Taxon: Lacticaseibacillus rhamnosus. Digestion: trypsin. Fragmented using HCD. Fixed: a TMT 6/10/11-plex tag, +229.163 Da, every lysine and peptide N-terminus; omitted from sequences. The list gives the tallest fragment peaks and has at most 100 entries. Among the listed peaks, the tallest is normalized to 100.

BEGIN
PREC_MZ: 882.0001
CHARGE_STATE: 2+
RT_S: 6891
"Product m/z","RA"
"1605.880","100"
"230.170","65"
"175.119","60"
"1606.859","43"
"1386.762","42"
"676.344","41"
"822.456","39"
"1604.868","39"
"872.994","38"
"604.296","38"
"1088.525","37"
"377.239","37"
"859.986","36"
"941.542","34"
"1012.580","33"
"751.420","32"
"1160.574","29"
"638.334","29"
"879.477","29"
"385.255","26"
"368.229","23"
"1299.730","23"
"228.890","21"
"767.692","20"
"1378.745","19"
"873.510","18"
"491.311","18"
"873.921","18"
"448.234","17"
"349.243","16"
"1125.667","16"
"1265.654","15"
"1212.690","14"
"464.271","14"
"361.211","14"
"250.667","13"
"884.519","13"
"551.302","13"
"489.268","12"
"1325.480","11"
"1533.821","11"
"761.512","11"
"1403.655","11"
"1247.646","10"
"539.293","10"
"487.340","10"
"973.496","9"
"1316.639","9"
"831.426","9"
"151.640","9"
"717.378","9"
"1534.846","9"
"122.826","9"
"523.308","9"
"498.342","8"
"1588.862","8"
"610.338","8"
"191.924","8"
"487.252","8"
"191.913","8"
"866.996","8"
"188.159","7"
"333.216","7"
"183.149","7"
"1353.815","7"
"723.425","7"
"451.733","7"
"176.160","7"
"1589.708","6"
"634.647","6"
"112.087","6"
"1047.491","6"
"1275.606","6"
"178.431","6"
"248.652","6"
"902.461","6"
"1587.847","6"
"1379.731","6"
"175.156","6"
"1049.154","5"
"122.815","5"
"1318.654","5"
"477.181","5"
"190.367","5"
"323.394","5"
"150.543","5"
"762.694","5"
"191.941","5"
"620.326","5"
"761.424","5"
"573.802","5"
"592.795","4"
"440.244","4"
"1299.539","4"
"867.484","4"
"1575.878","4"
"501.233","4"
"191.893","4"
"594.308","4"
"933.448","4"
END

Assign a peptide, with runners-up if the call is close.
FSSSLAGPTSTIPIR (prob. 99%)

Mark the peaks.
230.170 (whole tag); 175.119 (y1); 1386.762 (y14); 822.456 (b6); 872.994 (prec-H2O^2+); 377.239 (b1); 941.542 (y9); 1012.580 (y10); 751.420 (b5); 638.334 (b4); 879.477 (b7); 385.255 (y3); 368.229 (y3-NH3); 1299.730 (y13); 1378.745 (b12); 349.243 (a1); 1125.667 (y11); 1265.654 (b11); 1212.690 (y12); 464.271 (b2); 884.519 (y8); 551.302 (b3); 1247.646 (b11-H2O); 523.308 (a3); 498.342 (y4); 610.338 (a4); 723.425 (a5); 112.087 (R-NH3 immonium); 620.326 (b4-H2O)
Further peaks fit a co-eluting peptide: MQDLNAADVEAAMR (2+), giving 448.234 (y4); 489.268 (b2); 604.296 (b3); 676.344 (y6); 717.378 (b4); 831.426 (b5); 902.461 (b6); 933.448 (y9); 973.496 (b7); 1047.491 (y10); 1088.525 (b8); 1160.574 (y11); 1275.606 (y12); 1316.639 (b10); 1403.655 (y13)